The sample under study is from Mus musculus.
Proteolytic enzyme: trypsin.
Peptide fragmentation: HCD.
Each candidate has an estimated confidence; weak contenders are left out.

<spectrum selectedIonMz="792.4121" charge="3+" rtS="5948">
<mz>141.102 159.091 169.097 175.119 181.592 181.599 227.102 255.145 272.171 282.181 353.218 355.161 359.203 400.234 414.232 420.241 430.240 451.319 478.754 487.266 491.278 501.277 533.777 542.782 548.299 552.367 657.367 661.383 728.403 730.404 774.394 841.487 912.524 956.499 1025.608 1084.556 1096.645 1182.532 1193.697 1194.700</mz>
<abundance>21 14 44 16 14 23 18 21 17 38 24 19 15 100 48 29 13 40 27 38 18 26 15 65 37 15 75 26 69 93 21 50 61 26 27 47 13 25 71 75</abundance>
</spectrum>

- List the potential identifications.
  [TMTpro]-DAGLS[Phospho]PEQPALALAGVAASPR (99%)

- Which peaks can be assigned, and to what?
  141.102,int PA-CO
169.097,int PA
175.119,y1
227.102,int PE
255.145,y2-NH3
272.171,y2
282.181,int PAL
353.218,int PALA
355.161,int PEQ
359.203,y3
420.241,b1
430.240,y4
491.278,b2
501.277,y5
548.299,b3
657.367,y7
661.383,b4
728.403,y8
730.404,b5-H3PO4
841.487,y9
912.524,y10
956.499,b7-H3PO4
1025.608,y11
1084.556,b8-H3PO4
1096.645,y12
1182.532,b8
1193.697,y13
1194.700,y13 iso1

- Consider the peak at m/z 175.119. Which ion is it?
  Peak m/z 175.119 -> y1: the last residue (R), charge 1+.

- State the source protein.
  Nuclear factor of activated T-cells, cytoplasmic 2 (Nfatc2, Q60591), residues 132 to 152.